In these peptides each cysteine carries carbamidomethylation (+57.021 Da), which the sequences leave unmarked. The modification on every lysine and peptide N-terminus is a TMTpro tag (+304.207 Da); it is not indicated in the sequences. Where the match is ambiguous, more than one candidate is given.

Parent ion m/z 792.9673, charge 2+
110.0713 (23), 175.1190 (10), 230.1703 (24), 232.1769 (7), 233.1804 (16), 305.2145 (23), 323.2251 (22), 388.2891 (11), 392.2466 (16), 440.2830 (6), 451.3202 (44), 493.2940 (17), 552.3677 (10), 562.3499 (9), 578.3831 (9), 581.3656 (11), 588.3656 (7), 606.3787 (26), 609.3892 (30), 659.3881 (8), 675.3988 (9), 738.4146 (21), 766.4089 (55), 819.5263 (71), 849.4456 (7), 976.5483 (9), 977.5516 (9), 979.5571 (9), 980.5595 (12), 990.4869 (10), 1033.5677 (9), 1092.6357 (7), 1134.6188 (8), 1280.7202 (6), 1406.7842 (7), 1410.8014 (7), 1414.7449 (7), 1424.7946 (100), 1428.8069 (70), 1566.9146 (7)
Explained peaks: 451.3202 = y1+ +K; 552.3677 = y2+ +T; 609.3892 = y3+ +G; 819.5263 = y5+ +PL; 979.5571 = y6+ +C; 1092.6357 = y7+ +L; 392.2466 = b1+ +S; 493.2940 = b2+ +T; 606.3787 = b3+ +L; 766.4089 = b4+ +C; 976.5483 = b6+ +PL; 1033.5677 = b7+ +G; 1134.6188 = b8+ +T; 588.3656 = b3-H2O+; 578.3831 = a3+; 738.4146 = a4+; 305.2145 = whole tag; 977.5516 = b6+ isotope
Top hit: STLCPLGTK
Certainty: almost certain, 99%
Modified residues: only the fixed ones | Calculated monoisotopic mass: 1583.9202 Da | Precursor mass error: -0.1 ppm | Order not fixed by the main ion series: P5-L6

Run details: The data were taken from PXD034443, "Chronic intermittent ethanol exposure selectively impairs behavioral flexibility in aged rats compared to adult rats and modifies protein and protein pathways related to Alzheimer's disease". Biological source: Rattus norvegicus. Conditions of this sample: material: hippocampus; time: aged (70 weeks old at start); tmt mix: ethanol gavage and water gavage rats; fraction: 14. Digestion protease: trypsin. Recorded on Q Exactive HF.